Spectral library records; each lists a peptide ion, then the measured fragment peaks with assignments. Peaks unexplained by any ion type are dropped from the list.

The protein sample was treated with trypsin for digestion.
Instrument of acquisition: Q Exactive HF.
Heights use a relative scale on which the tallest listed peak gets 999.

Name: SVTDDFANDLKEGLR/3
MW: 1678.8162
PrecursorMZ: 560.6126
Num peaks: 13
120.081 560 Imm-F
159.113 999 a2
175.118 149 y1
187.108 189 b2
288.203 100 y2
332.110 353 internal TDD
345.224 230 y3
474.263 187 y4
602.365 124 y5
715.445 210 y6
830.466 133 y7
944.513 226 y8
1015.549 214 y9
Assignment confidence: 0.99

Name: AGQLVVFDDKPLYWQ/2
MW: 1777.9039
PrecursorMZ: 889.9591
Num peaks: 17
120.081 353 Imm-F
129.066 276 b2
136.076 214 Imm-Y
147.077 176 y1
159.092 213 Imm-W
186.088 297 internal GQ
211.144 325 internal PL
257.124 999 b3
299.172 203 internal GQL
316.130 224 y2-NH3
333.153 142 y2
342.212 228 a4
353.182 198 b4-NH3
370.209 492 b4
374.206 324 internal PLY
469.281 335 b5
706.355 339 y5
Assignment confidence: 0.99

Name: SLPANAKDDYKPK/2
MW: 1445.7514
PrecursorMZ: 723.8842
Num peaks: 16
129.102 696 y1-H2O
130.086 71 y1-NH3
147.113 98 y1
173.128 542 a2
201.122 43 b2
226.155 259 y2-H2O
244.166 999 y2
283.141 307 internal PAN
354.177 137 internal PANA
372.262 103 y3
535.323 136 y4
623.832 49 y11++
765.380 91 y6
964.510 63 y8
1149.602 80 y10
1246.642 107 y11
Assignment confidence: 0.99

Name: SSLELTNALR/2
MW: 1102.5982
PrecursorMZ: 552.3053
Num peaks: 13
147.076 306 a2
175.071 280 b2
175.118 829 y1
270.143 870 b3-H2O
271.176 168 y2-NH3
287.135 243 internal TNA
288.154 299 b3
473.282 470 y4
574.327 885 y5
687.414 999 y6
798.445 178 y7-H2O
816.449 799 y7
929.539 230 y8
Assignment confidence: 0.99